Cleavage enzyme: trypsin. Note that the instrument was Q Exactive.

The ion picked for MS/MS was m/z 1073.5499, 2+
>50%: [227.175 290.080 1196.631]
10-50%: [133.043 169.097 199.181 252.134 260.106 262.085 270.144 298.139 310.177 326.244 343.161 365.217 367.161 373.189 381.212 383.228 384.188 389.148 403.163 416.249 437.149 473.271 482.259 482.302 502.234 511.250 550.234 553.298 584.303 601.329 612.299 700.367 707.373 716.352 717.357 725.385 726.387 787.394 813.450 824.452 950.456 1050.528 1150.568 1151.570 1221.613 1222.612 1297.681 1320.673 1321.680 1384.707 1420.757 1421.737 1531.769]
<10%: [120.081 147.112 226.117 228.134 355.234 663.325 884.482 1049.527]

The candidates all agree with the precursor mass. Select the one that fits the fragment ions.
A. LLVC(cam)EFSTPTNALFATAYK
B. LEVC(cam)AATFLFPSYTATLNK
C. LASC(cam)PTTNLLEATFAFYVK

LLVC(cam)EFSTPTNALFATAYK, option A. Matching the b and y ions to the spectrum gives 15 for A, 3 for B and 1 for C.

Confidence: 0.99
Annotation:
- 120.081: immonium F
- 133.043: immonium C(cam)
- 147.112: y1
- 199.181: a2
- 227.175: b2
- 310.177: y2
- 326.244: b3
- 373.189: internal-LVC(cam)
- 381.212: y3
- 384.188: internal-PTNA
- 389.148: internal-VC(cam)E
- 437.149: internal-C(cam)EF
- 482.259: y4
- 502.234: internal-LVC(cam)E
- 553.298: y5
- 700.367: y6
- 813.450: y7
- 884.482: y8
- 950.456: b8
- 1196.631: y11
- 1297.681: y12
- 1384.707: y13
- 1531.769: y14